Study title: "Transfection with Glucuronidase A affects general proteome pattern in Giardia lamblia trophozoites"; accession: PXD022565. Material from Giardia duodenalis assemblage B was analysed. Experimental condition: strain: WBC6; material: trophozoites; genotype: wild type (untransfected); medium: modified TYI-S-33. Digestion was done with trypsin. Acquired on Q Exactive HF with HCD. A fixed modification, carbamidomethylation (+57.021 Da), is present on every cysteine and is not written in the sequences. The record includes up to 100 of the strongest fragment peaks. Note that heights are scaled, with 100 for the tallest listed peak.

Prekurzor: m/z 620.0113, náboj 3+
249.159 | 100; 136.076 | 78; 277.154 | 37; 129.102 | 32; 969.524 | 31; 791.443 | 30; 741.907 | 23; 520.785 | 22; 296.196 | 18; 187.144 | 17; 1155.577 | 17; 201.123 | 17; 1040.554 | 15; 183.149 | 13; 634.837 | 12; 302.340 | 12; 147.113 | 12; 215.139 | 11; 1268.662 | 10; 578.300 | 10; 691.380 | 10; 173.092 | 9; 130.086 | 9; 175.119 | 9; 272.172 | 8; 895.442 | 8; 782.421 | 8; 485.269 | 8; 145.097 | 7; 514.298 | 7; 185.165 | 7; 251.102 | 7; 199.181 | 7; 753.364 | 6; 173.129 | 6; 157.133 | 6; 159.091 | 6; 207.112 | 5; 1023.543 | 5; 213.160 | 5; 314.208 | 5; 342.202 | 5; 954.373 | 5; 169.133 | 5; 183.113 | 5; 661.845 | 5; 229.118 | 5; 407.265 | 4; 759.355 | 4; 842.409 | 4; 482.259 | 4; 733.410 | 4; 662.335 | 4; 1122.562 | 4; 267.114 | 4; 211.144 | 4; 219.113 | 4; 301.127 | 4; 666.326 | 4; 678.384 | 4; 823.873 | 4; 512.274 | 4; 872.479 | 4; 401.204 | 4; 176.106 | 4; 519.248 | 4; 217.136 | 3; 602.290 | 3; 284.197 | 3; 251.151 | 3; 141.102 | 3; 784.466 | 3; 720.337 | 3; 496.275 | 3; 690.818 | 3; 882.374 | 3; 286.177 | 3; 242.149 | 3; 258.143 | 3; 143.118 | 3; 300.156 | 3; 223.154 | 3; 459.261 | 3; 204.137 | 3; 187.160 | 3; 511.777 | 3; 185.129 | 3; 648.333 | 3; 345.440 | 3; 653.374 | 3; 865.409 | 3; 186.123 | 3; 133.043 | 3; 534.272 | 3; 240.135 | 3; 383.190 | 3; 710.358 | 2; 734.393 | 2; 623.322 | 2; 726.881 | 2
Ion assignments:
147.113  y1 +K
407.265  y3 +FI
204.137  y3++
678.384  y5 +RD
872.479  y7 +GH
969.524  y8 +P
485.269  y8++
1040.554  y9 +A
520.785  y9++
1155.577  y10 +D
578.300  y10++
1268.662  y11 +I
634.837  y11++
691.380  y12++ +I
741.907  y13++ +T
791.443  y14++ +V
277.154  b2 +YI
129.102  y1-H2O
130.086  y1-NH3
1023.543  y9-NH3
511.777  y9-H2O++
512.274  y9-NH3++
782.421  y14-H2O++
459.261  b4-H2O
249.159  a2
173.129  int(VT-CO)
183.113  int(VT-H2O)
185.165  int(IV-CO)
187.144  int(TI-CO)
201.123  int(VT)
213.160  int(IV)
215.139  int(TI)
229.118  int(ID)
296.196  int(IVT-H2O)
300.156  int(IDA)
314.208  int(IVT)
342.202  int(IID)
136.076  Imm-Y
Hits:
* YIVTIIDAPGHRDFIK (almost certain, 99%)
Theoretical neutral mass: 1857.0149 Da | Cleavages seen: 11 of 15 | Source protein: Elongation factor 1-alpha (QR46_4633, A0A132NMZ1) | Observed mass: 1857.012 Da